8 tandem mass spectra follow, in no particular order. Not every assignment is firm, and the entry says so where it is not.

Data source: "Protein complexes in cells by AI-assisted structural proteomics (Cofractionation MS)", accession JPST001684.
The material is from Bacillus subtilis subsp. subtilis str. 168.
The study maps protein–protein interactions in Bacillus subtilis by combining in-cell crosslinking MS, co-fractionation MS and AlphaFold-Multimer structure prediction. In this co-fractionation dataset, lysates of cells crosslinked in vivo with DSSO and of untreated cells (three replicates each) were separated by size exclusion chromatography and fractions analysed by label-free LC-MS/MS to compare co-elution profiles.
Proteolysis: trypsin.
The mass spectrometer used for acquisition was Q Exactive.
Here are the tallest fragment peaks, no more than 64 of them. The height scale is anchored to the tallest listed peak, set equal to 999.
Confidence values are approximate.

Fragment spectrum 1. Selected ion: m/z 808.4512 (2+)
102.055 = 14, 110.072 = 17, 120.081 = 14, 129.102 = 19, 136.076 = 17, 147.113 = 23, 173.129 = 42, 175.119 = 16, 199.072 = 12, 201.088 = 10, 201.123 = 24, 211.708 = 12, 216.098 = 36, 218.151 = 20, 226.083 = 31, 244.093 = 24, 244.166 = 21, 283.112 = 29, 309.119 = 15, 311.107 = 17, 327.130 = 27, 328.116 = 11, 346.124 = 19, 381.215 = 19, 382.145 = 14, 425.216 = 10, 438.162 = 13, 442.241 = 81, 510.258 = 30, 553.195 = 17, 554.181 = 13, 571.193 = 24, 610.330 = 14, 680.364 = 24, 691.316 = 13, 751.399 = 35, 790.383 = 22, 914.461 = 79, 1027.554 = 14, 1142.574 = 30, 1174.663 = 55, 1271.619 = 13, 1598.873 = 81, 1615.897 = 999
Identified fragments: 175.119 (y1), 1174.663 (y11), 442.241 (b4), 425.216 (b4-17), 1615.897 (parent)
Best candidate: RAVDAGILVTIC[+71.0371]TGR (uncertain)

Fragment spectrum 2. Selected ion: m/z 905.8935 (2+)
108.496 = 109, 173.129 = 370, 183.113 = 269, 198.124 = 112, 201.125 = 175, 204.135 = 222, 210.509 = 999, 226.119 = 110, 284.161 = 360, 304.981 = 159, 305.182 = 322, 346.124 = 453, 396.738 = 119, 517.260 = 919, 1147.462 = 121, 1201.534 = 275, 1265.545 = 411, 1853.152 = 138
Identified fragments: 204.135 (y2), 305.182 (y3), 517.260 (y5), 1265.545 (y11), 201.125 (b2), 183.113 (b2-18), 284.161 (b3-18), 173.129 (a2), 198.124 (internal PQ-28), 226.119 (internal PQ), 346.124 (internal TED)
Best candidate: VTTEDPQNDFM(ox)PDTGK (probable)
Calculated monoisotopic mass: 1809.7727 Da; Explained intensity: 66%; Backbone bonds with an ion: 5 of 15

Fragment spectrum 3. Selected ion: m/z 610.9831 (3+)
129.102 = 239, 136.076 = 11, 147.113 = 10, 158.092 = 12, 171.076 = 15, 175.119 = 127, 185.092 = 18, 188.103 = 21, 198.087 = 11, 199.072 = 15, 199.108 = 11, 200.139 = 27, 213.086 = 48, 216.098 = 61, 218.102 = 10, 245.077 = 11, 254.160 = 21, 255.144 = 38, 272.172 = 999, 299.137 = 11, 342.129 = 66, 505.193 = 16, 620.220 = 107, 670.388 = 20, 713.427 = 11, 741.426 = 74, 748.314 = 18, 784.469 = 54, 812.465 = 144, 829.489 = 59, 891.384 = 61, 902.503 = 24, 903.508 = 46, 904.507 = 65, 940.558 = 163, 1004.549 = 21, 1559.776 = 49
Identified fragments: 175.119 (y1), 272.172 (y2), 891.384 (y7), 670.388 (b6), 741.426 (b7), 812.465 (b8), 940.558 (b9), 1559.776 (b14), 158.092 (y1-17), 254.160 (y2-18), 255.144 (y2-17), 713.427 (a7), 784.469 (a8), 185.092 (internal PD-28), 200.139 (internal AK), 213.086 (internal PD), 245.077 (internal DE), 342.129 (internal PDE), 505.193 (internal PDEY), 620.220 (internal PDEYD), 136.076 (Imm-Y)
Best candidate: AVRETLAAKPDEYDPR (probable)
Calculated monoisotopic mass: 1829.9272 Da; Explained intensity: 76%; Backbone bonds with an ion: 6 of 15

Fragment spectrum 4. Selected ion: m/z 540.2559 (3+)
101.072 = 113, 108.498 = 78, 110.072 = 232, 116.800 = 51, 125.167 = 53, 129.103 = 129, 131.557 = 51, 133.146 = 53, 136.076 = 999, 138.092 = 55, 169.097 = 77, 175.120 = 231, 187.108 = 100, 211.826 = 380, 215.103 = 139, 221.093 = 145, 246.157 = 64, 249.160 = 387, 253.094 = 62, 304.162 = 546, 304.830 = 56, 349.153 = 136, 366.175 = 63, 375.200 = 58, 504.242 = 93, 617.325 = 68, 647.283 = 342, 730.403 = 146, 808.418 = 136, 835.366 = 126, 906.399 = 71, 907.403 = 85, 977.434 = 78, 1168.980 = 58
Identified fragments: 175.120 (y1), 304.162 (y2), 647.283 (y5), 835.366 (y7), 906.399 (y8), 977.434 (y9), 249.160 (a2), 253.094 (internal DH), 366.175 (internal LDH), 110.072 (Imm-H), 136.076 (Imm-Y)
Best candidate: IYLDHAATSPMDER (probable)
Calculated monoisotopic mass: 1617.7457 Da; Explained intensity: 57%; Backbone bonds with an ion: 6 of 13

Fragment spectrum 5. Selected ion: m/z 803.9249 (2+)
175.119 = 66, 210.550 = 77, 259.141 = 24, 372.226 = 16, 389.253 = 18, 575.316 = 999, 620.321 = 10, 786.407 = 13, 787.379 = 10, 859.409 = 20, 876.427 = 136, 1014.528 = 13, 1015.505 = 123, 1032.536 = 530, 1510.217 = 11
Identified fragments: 175.119 (y1), 1032.536 (y9), 575.316 (b5), 1014.528 (y9-18), 1015.505 (y9-17)
Best candidate: VFEAKTLLSEAENR (uncertain)

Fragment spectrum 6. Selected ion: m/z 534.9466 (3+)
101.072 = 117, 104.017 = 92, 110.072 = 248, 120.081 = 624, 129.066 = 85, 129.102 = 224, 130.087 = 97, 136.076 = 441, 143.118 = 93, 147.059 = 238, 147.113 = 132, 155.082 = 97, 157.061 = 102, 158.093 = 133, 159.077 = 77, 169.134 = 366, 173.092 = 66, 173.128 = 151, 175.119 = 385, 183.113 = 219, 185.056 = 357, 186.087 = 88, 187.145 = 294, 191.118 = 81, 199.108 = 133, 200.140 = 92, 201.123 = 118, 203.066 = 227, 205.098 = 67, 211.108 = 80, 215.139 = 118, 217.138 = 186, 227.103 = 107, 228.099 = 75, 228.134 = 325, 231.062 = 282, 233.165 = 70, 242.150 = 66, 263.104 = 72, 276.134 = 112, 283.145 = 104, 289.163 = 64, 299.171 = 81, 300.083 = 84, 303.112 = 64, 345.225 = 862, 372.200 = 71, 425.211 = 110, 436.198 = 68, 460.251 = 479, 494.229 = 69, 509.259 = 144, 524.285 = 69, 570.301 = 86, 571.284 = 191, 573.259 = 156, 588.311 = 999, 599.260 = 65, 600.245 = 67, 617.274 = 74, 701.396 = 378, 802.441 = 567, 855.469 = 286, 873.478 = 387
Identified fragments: 175.119 (y1), 345.225 (y3), 460.251 (y4), 588.311 (y5), 701.396 (y6), 802.441 (y7), 873.478 (y8), 228.134 (b2), 299.171 (b3), 617.274 (b6), 158.093 (y1-17), 570.301 (y5-18), 571.284 (y5-17), 855.469 (y8-18), 211.108 (b2-17), 599.260 (b6-18), 600.245 (b6-17), 200.140 (a2), 129.066 (internal AG), 155.082 (internal AT-18), 173.092 (internal AT), 173.128 (internal SL-28), 183.113 (internal SL-18), 186.087 (internal NA), 187.145 (internal TL-28), 201.123 (internal SL), 215.139 (internal TL), 242.150 (internal LQ), 303.112 (internal AGC[+71.0371]), 101.072 (Imm-Q)
Best candidate: LNAGC[+71.0371]SLATLQDGLR (probable)

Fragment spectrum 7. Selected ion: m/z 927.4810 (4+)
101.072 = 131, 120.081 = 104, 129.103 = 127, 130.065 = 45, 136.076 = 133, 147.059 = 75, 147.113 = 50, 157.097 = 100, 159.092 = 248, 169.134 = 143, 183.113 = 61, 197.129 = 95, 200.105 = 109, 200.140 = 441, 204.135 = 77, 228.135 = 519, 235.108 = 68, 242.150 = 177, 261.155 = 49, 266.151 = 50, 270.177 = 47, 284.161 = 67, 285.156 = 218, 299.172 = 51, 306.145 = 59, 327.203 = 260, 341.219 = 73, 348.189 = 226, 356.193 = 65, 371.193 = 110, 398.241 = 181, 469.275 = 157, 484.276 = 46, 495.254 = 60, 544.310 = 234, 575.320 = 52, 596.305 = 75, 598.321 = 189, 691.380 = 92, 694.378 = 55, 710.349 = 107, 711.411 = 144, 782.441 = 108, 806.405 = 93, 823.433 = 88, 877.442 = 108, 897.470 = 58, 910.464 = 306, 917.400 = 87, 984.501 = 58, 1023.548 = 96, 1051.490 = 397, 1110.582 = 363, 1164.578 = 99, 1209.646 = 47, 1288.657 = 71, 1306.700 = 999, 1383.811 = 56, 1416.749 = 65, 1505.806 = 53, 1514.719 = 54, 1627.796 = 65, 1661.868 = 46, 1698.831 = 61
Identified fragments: 147.113 (y1), 204.135 (y2), 348.189 (y4), 495.254 (y5), 596.305 (y6), 710.349 (y7), 823.433 (y8), 910.464 (y9), 1023.548 (y10), 1110.582 (y11), 1209.646 (y12), 1306.700 (y13), 1505.806 (y15), 228.135 (b2), 327.203 (b3), 398.241 (b4), 469.275 (b5), 598.321 (b6), 711.411 (b7), 782.441 (b8), 897.470 (b9), 984.501 (b10), 1514.719 (b14), 1627.796 (b15), 1698.831 (b16), 129.103 (y1-18), 806.405 (y8-17), 1416.749 (y14-18), 694.378 (b7-17), 200.140 (a2), 157.097 (internal GV), 169.134 (internal PV-28), 197.129 (internal PV), 200.105 (internal AQ), 235.108 (internal AY), 242.150 (internal QL), 266.151 (internal PVS-18), 284.161 (internal PVS), 299.172 (internal VAQ), 306.145 (internal AYA), 341.219 (internal VQL), 356.193 (internal GVAQ), 371.193 (internal VAAE), 484.276 (internal PVSIS), 101.072 (Imm-Q), 120.081 (Imm-F), 136.076 (Imm-Y)
Best candidate: NIVAAELADSC[+71.0371]EVQLAYAIGVAQPVSISINTFGSGK (probable)

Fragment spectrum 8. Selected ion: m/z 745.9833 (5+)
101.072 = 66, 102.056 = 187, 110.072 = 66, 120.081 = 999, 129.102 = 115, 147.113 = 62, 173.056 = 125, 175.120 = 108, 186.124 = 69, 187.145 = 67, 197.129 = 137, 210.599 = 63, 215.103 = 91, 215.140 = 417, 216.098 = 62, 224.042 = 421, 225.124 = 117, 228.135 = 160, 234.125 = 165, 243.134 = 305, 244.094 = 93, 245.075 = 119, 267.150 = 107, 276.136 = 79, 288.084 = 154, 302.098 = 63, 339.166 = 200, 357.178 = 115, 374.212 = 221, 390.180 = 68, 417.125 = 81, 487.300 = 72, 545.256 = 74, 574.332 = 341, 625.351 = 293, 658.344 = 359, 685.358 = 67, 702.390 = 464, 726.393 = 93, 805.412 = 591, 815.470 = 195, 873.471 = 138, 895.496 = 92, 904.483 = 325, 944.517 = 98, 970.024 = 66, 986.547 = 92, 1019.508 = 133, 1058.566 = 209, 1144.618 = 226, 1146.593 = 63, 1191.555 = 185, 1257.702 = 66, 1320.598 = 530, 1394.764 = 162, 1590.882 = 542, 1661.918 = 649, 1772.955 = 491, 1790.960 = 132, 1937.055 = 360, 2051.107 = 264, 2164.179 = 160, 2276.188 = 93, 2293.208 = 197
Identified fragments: 147.113 (y1), 625.351 (y5), 726.393 (y6), 873.471 (y7), 986.547 (y8), 1144.618 (y10), 1257.702 (y11), 1394.764 (y12), 1590.882 (y14), 1661.918 (y15), 895.496 (y16^2), 1937.055 (y17), 2051.107 (y18), 2164.179 (y19), 2293.208 (y20), 186.124 (b2), 545.256 (b5), 658.344 (b6), 805.412 (b7), 904.483 (b8), 1019.508 (b9), 1191.555 (b11), 1320.598 (b12), 129.102 (y1-18), 374.212 (y3-17), 1772.955 (y16-17), 2276.188 (y20-17), 173.056 (internal DG), 197.129 (internal PV), 215.103 (internal VD), 215.140 (internal EL-28), 225.124 (internal EL-18), 228.135 (internal LN), 243.134 (internal EL), 245.075 (internal DE), 276.136 (internal FQ), 288.084 (internal DGD), 302.098 (internal GDE), 339.166 (internal ELN-18), 357.178 (internal ELN), 390.180 (internal NFQ), 417.125 (internal DGDE), 101.072 (Imm-Q), 102.056 (Imm-E), 110.072 (Imm-H), 120.081 (Imm-F)
Best candidate: KGTEELFVDGDEIELNFQAPVHLSALFTPHLMK (secure)
Calculated monoisotopic mass: 3724.8811 Da; Explained intensity: 78%; Backbone bonds with an ion: 23 of 32